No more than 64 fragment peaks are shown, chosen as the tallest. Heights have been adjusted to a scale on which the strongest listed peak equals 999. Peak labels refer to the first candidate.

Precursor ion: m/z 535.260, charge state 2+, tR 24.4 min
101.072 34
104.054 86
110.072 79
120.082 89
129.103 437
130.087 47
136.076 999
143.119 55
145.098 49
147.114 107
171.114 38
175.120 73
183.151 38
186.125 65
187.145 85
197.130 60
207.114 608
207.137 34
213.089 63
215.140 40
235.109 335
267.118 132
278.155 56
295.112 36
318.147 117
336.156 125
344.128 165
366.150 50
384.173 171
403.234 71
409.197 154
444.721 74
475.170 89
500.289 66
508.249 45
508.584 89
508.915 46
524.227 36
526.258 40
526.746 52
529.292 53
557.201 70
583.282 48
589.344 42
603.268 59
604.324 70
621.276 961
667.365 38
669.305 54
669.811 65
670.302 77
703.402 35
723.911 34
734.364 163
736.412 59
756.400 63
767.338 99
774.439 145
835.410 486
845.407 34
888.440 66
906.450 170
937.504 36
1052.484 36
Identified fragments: 147.11 = y1 +K; 278.16 = y2 +M; 409.20 = y3 +M; 524.23 = y4 +D; 621.28 = y5 +P; 734.36 = y6 +L; 835.41 = y7 +T; 906.45 = y8 +A; 235.11 = b2 +YA; 336.16 = b3 +T; 129.10 = y1-H2O; 130.09 = y1-NH3; 603.27 = y5-H2O; 888.44 = y8-H2O; 444.72 = y8-H2O++; 318.15 = b3-H2O; 207.11 = a2; 526.26 = prec-H2O++; 526.75 = prec-NH3++; 187.15 = internal TL-CO; 197.13 = internal TL-H2O; 213.09 = internal PD; 215.14 = internal TL; 344.13 = internal PDM; 475.17 = internal PDMM; 104.05 = immonium M; 136.08 = immonium Y
Candidate: YATLPDMMK
Estimated confidence: secure, 99%
Modified residues: none | Elemental formula: C47H76N10O14S2 | Calculated monoisotopic mass: 1068.4984 Da | Bond coverage: 8 of 8 | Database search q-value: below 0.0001 | Protein's organism: Acididesulfobacillus acetoxydans | Order not shown by the fragments: none

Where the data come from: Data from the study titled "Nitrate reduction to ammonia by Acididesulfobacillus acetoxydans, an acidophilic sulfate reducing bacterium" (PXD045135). The sample was prepared from Acididesulfobacillus acetoxydans. Conditions of this sample: strain: DSM 29876; material: cells; medium: anoxic basal medium with glycerol and yeast extract; time: mid-exponential phase; treatment: sulfate as electron acceptor (20 mM sulfate). Digestion of the proteins employed trypsin. These are HCD spectra acquired on Orbitrap Exploris 480.